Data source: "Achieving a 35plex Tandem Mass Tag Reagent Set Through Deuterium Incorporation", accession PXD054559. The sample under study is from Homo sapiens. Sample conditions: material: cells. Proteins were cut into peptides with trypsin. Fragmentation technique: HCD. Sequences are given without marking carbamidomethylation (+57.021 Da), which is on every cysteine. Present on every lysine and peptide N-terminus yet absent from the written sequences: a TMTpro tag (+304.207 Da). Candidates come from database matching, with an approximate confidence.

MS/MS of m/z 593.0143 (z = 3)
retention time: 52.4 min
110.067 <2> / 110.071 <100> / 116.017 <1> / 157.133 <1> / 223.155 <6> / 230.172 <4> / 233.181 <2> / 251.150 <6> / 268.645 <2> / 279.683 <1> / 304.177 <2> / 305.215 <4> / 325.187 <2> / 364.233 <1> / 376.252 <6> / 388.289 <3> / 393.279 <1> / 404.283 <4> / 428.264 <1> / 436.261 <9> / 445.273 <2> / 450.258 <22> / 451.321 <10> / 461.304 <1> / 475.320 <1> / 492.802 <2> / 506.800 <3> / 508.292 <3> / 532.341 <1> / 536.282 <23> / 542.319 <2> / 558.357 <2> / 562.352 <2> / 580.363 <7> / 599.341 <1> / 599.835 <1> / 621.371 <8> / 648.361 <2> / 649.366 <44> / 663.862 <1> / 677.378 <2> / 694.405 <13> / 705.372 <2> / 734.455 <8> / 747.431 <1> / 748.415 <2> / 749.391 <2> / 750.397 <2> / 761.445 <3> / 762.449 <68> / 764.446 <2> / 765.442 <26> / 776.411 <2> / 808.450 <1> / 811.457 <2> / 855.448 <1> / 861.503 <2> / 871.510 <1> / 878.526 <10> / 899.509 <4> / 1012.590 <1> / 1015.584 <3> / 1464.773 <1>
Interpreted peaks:
imm H: 110.07
internal-LH-CO: 223.16
internal-LH: 251.15
whole tag: 305.22
internal-LLH: 364.23
b1: 376.25
b5 2+: 450.26
y1: 451.32
b6 2+: 506.80
y6 2+: 508.29
b2: 536.28
b7 2+: 542.32
y2-H2O: 562.35
y2: 580.36
b8 2+: 599.34
b3: 649.37
b9 2+: 663.86
y3-NH3: 677.38
y3: 694.41
a4: 734.46
y4-H2O: 747.43
y4-NH3: 748.42
b4: 762.45
y4: 765.44
y5-NH3: 861.50
a5: 871.51
y5: 878.53
b5: 899.51
b6: 1012.59
y6: 1015.58
Best candidate: ACLLHLANEK
Reliability: confident, 99%
Mods: only the fixed ones
Formula: C66[13C]14H135N17[15N]4O21S
Theoretical neutral mass: 1776.0213 Da
Matched intensity: 84%
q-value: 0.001
Protein match: Condensin complex subunit 2 (NCAPH, Q15003)
Protein positions: 713-722
Observed mass: 1776.021 Da
Order taken from the database: none